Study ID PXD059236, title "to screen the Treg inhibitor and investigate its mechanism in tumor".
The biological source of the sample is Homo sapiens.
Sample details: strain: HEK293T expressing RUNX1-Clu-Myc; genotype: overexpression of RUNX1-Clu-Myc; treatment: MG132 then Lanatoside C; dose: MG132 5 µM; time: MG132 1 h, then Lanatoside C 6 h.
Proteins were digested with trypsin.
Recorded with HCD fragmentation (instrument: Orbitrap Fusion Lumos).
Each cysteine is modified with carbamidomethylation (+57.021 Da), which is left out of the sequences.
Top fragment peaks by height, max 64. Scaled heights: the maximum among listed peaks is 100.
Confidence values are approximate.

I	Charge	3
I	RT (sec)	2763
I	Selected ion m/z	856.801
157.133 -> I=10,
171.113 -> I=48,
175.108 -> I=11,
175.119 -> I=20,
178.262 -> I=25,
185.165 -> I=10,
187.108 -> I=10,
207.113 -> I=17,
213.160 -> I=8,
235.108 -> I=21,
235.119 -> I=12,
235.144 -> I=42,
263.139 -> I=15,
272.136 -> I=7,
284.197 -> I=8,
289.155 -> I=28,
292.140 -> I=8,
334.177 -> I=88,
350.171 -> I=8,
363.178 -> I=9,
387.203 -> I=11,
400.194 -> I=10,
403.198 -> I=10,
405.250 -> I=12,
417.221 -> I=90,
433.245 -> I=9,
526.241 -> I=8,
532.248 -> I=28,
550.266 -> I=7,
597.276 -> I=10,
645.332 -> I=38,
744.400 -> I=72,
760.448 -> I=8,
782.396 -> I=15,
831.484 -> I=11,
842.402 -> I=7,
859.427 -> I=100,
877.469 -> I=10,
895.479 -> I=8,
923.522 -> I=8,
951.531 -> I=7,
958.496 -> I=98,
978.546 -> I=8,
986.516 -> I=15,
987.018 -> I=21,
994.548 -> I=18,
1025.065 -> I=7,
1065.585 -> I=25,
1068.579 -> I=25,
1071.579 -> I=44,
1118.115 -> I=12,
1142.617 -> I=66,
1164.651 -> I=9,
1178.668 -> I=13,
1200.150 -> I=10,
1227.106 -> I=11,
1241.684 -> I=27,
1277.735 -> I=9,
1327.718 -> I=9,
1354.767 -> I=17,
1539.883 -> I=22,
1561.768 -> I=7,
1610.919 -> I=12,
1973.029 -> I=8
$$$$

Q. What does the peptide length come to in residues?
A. It contains 24 residues.

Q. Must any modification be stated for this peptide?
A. No modification to report.

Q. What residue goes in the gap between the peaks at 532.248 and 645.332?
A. The peaks are 113.084 apart, matching leucine or isoleucine (L/I) with residue mass 113.084.

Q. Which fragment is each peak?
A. b(2)+ 171.113; y(1)+ 175.119; internal-LV-CO 185.165; internal-VS 187.108; internal-AY-CO 207.113; internal-LV 213.160; internal-AY 235.108; internal-PH 235.119; internal-YV-CO 235.144; internal-YV 263.139; y(2)-NH3+ 272.136; internal-LVA 284.197; internal-GPH 292.140; b(3)+ 334.177; internal-YVS 350.171; internal-GPHA 363.178; y(3)-NH3+ 400.194; a(4)+ 405.250; y(3)+ 417.221; b(4)+ 433.245; y(4)+ 532.248; y(5)+ 645.332; y(6)+ 744.400; y(7)-NH3+ 842.402; y(7)+ 859.427; y(18)++ 951.531; y(19)++ 1025.065; y(20)++ 1068.579; y(9)+ 1071.579; y(21)++ 1118.115; y(10)+ 1142.617; y(11)+ 1241.684; b(13)+ 1327.718; y(12)+ 1354.767; y(14)+ 1539.883; b(16)+ 1610.919

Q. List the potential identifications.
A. VAYVSFGPHAGKLVAIVDVIDQNR, 0.99

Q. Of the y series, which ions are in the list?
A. y1, y3, y4, y5, y6, y7, y9, y10, y11, y12, y14, y18, y19, y20 and y21.

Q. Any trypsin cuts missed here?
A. Missed cleavages: 1; C-terminal to K12.

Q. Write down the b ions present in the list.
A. b2, b3, b4, b13 and b16.